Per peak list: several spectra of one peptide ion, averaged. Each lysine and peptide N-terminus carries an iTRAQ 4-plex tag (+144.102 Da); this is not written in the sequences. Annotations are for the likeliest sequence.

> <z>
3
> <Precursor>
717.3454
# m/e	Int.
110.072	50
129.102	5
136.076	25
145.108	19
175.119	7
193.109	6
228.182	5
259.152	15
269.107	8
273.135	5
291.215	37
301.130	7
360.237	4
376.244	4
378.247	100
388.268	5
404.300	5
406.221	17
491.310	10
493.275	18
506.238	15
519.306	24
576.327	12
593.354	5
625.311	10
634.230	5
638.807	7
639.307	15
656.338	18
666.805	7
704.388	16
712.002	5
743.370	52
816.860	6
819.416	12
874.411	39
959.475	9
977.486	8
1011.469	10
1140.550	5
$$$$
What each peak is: y1 +K (291.215), y2 +S (378.247), y3 +D (493.275), y4 +Y (656.338), y5 +S (743.370), y6 +M (874.411), y7 +H (1011.469), y7 2+ (506.238), y10 2+ +GTY (666.805), b1 +N (259.152), b2 +F (406.221), b3 +L (519.306), b4 +G (576.327), b5 +Q (704.388), y2-H2O (360.237), y4-NH3 (639.307), b8-NH3 (959.475), a3 (491.310), internal HM (269.107), internal YH-CO (273.135), internal YH (301.130), immonium H (110.072), immonium Y (136.076), tag ion (145.108)
Best hit: NFLGQNGTYHMSYDSK
Assignment confidence: very high
Next best: none
Molecular formula: C89[13C]6H140N24[15N]2O29S | Calculated mass: 2149.0142 Da | Backbone bonds with an ion: 13 of 15 | Residues whose order the peaks leave open: G7-Y9

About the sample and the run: Taxon: Plasmodium falciparum. The peptide ions were fragmented by HCD.